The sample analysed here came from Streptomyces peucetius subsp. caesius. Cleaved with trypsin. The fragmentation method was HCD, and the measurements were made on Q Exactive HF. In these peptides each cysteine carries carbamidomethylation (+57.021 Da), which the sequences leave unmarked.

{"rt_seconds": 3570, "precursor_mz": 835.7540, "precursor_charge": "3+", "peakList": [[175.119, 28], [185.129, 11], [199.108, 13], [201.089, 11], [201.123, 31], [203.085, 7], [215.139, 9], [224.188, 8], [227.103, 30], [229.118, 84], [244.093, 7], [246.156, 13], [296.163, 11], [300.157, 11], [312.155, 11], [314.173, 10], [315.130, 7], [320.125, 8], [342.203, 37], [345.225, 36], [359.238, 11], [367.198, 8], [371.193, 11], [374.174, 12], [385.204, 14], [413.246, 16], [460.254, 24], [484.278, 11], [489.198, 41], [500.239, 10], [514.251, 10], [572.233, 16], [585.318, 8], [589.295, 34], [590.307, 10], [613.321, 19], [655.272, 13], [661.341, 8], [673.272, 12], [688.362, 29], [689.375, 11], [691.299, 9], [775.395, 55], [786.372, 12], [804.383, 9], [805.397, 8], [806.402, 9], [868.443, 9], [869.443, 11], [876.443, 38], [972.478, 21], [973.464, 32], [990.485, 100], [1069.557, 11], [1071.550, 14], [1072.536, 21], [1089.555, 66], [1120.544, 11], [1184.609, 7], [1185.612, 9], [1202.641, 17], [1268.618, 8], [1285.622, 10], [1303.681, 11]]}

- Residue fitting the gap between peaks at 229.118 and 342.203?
  Here the gap is 113.085, a match for leucine or isoleucine (L/I) with its residue mass of 113.084.

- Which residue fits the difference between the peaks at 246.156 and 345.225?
  The gap is 99.069, which matches valine (V), residue mass 99.068.

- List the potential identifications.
  VELAAEPEFDTTLVNTSVEDVAR [high]

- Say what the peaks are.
  175.12 = y1, 246.16 = y2, 345.23 = y3, 460.25 = y4, 589.30 = y5, 688.36 = y6, 775.40 = y7, 876.44 = y8, 990.49 = y9, 1089.56 = y10, 1202.64 = y11, 1303.68 = y12, 229.12 = b2, 342.20 = b3, 484.28 = b5, 613.32 = b6, 972.48 = y9-18, 973.46 = y9-17, 1071.55 = y10-18, 1072.54 = y10-17, 1185.61 = y11-17, 201.12 = a2, 185.13 = int LA, 199.11 = int EP-28, 201.09 = int AE, 215.14 = int TL, 227.10 = int EP, 296.16 = int ELA-18, 314.17 = int ELA, 374.17 = int PEF, 489.20 = int PEFD

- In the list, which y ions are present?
  y1, y2, y3, y4, y5, y6, y7, y8, y9, y10, y11 and y12.

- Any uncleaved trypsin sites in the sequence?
  Zero.